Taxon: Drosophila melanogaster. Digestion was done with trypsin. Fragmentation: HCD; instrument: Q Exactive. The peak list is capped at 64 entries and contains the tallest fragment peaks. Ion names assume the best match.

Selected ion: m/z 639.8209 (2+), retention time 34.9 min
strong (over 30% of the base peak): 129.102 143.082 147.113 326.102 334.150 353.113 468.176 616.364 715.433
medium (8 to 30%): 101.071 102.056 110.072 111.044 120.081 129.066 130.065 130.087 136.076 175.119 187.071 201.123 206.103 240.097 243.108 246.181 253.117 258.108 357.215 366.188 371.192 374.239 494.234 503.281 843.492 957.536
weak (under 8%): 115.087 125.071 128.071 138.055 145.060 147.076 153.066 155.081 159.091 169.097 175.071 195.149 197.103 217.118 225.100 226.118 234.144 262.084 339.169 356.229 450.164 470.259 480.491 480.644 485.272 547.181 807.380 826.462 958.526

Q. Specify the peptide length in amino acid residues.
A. 11 amino acid residues.

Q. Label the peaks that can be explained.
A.
* 147.113 = y1 +K
* 246.181 = y2 +V
* 374.239 = y3 +Q
* 503.281 = y4 +E
* 616.364 = y5 +L
* 715.433 = y6 +V
* 843.492 = y7 +Q
* 957.536 = y8 +N
* 175.071 = b2 +SS
* 129.102 = y1-H2O
* 130.087 = y1-NH3
* 356.229 = y3-H2O
* 357.215 = y3-NH3
* 485.272 = y4-H2O
* 826.462 = y7-NH3
* 258.108 = b3-CH4SO
* 547.181 = b5-NH3
* 147.076 = a2
* 371.192 = internal LEQ
* 470.259 = internal QVLE
* 101.071 = Imm-Q
* 102.056 = Imm-E

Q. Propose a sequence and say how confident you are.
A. SSM(+15.99)NQVLEQVK
Conf.: confident, 99%

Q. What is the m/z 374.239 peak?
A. The ion y3 accounts for m/z 374.239: the last 3 residues (QVK), charge 1+.